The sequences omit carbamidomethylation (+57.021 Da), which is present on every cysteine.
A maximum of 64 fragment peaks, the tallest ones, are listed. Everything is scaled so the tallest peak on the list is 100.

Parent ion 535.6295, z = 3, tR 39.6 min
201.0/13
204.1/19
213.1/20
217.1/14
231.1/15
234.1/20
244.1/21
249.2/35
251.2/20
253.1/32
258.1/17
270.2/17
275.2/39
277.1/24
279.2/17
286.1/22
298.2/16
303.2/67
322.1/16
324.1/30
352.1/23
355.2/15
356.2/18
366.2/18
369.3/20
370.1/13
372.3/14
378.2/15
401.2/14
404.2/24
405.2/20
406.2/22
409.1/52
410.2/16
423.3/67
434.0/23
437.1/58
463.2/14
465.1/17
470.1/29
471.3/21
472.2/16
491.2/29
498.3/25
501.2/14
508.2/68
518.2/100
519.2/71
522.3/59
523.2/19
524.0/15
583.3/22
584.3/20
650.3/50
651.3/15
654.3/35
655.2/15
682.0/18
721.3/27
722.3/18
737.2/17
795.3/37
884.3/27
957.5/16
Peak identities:
322.1	y2
369.3	b7-H2O(2+)
378.2	b7(2+)
409.1	y3
410.2	y3 M+1
470.1	b4
522.3	y4
523.2	y4 M+1
583.3	b5
650.3	y5
651.3	y5 M+1
654.3	b6
655.2	b6 M+1
721.3	y6
884.3	b8
First choice: AREILATEAQLSFR, 99%
Theoretical neutral mass: 1603.8682 Da
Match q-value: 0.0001
Source protein: Protein translocase subunit SecDF (secDF, O32047)
Taxon: Bacillus subtilis

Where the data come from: In terms of species, the sample is from Bacillus subtilis subsp. subtilis NCIB 3610 = ATCC 6051 = DSM 10. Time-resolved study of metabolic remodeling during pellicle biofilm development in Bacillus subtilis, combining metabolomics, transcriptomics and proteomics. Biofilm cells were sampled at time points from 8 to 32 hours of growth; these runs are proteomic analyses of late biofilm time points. Sample details: strain: NCIB 3610; material: pellicle biofilm cells; time: 32 h. The peptides result from digestion with trypsin. The spectra were recorded with HCD fragmentation. Fragment tolerance: 0.5 m/z.